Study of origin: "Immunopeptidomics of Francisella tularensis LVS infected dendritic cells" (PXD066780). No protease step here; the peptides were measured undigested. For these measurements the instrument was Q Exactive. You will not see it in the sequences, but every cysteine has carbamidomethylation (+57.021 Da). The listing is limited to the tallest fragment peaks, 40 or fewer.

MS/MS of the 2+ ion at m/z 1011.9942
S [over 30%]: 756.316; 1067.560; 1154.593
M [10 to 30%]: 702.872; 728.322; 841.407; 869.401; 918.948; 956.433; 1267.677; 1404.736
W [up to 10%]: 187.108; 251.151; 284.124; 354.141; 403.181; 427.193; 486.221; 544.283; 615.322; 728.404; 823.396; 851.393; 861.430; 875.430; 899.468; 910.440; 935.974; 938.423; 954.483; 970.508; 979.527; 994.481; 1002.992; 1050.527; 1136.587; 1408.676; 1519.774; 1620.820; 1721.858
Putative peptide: DSVTTDHISPAGNIARNSPA
Certainty: confident, 99%
Alternative assignments: none
Modified residues: none
Calculated mass: 2021.9766 Da
Precursor error: -1.4 ppm
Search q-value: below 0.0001
Protein: Cytoplasmic aconitate hydratase (Aco1, P28271)
Taxon: Mus musculus
Stretches of unproven order: S2-V3, G12-N13, R16-N17, P19-A20
Fragment assignments: y2 at 187.108, int HI at 251.151, b3-18 at 284.124, int TDH at 354.141, b4 at 403.181, b5-18 at 486.221, y5 at 544.283, y6 at 615.322, y14^2 at 702.872, a7 at 728.322, y7 at 728.404, b7 at 756.316, a8 at 841.407, b8-18 at 851.393, y17^2 at 861.430, b8 at 869.401, b17^2 at 875.430, y9 at 899.468, b18-17^2 at 910.440, b18^2 at 918.948, b9-18 at 938.423, y19^2 at 954.483, b9 at 956.433, y10 at 970.508, precursor-18^2 at 1002.992, y11-17 at 1050.527, y11 at 1067.560, y12-18 at 1136.587, y12 at 1154.593, y13 at 1267.677, y14 at 1404.736, b14 at 1408.676, y15 at 1519.774, y16 at 1620.820, y17 at 1721.858